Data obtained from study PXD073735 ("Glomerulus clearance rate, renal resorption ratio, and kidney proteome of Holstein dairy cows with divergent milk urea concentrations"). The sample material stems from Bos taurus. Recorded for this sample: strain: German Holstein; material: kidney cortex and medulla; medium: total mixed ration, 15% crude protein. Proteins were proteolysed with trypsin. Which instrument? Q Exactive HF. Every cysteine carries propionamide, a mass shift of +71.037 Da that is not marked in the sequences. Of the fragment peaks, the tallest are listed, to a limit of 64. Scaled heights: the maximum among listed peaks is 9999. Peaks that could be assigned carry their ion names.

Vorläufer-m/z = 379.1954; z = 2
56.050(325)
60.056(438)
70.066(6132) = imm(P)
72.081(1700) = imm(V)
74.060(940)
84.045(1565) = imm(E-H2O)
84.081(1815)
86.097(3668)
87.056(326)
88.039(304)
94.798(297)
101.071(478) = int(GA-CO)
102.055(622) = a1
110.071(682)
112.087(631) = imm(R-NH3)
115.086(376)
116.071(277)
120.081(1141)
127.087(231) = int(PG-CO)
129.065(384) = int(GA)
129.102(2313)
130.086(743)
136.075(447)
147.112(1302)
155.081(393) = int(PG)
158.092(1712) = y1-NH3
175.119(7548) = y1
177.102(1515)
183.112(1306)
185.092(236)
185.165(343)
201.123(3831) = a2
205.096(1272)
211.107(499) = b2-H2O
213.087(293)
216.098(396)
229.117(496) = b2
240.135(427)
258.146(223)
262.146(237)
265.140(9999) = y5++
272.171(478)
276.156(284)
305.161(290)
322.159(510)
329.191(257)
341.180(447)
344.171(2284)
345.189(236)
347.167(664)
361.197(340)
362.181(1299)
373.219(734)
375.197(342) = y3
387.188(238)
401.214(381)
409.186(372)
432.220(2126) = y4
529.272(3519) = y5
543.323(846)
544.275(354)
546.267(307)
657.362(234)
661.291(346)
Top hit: EVPGAER - fair, 80%
Precursor neutral mass: 756.376 Da